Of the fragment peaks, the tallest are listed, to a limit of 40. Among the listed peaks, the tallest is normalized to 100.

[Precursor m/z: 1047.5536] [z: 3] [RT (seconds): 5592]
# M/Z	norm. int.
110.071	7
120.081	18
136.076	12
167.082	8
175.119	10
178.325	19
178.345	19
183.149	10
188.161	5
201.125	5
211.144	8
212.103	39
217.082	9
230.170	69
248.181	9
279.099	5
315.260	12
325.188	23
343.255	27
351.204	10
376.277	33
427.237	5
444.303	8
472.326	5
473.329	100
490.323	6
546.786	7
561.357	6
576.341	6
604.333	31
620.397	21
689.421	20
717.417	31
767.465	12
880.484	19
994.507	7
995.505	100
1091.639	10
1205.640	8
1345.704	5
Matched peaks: F immonium (120.081); Y immonium (136.076); internal PL-CO (183.149); internal IS (201.125); internal PL (211.144); internal PN (212.103); internal SE (217.082); tag ion (230.170); internal YD (279.099); a1 (315.260); internal LPN (325.188); b1 (343.255); y1 (376.277); b2 (444.303); y2 (473.329); a3 (576.341); b3 (604.333); y3 (620.397); a4 (689.421); b4 (717.417); y4 (767.465); b5 (880.484); b6 (995.505); y7 (1091.639); b8 (1205.640); b10-H2O (1345.704)
Best hit: [+229.1629]-ITC[+57.0215]IYDPLGTISEEDLPNLFFPK[+229.1629] (fairly high)
Molecular formula: C140[13C]8H228N28[15N]2O42S; Share of listed intensity explained: 84%; Bonds covered: 12 of 22; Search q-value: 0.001; Protein: Olfactomedin-like protein 1 (OLFML1, Q6UWY5); Protein's organism: Homo sapiens; Observed mass: 3139.639 Da; Residues whose order the peaks leave open: P7-L8, G9-L16, P17-L19

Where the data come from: Species: Homo sapiens. Peptides were generated by digestion with trypsin. Spectra were recorded on TripleTOF 5600 using HCD fragmentation.